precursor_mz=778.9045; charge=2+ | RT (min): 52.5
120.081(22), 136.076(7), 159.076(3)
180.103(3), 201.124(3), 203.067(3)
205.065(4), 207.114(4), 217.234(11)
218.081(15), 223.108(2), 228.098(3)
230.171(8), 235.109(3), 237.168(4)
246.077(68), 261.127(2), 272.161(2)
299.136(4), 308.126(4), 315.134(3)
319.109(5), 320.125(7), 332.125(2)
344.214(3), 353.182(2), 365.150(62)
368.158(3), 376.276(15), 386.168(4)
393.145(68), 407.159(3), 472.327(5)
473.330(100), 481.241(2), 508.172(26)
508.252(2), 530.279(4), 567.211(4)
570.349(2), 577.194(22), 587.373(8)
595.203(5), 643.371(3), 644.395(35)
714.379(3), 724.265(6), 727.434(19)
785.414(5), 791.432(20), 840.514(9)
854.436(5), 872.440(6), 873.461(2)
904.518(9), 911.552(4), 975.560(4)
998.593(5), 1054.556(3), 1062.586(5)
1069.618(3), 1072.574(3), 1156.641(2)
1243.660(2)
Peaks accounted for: b1 = 344.214, b4 = 714.379, b5 = 785.414, b6 = 872.440, b8 = 1072.574, b6-H2O = 854.436, b8-H2O = 1054.556, F immonium = 120.081, Y immonium = 136.076, tag ion = 230.171
Best match: (+229.16)-NPSWASISYGVF
ID confidence: tentative

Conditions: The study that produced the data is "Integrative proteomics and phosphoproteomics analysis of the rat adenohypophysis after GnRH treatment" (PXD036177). Derived from Rattus norvegicus. Conditions of this sample: material: adenohypophysis; multiplexed conditions: negative control and GnRH (gonadorelin) treated. Proteolytic enzyme: trypsin. The peptide ions were fragmented by HCD; the mass spectrometer was Q Exactive HF.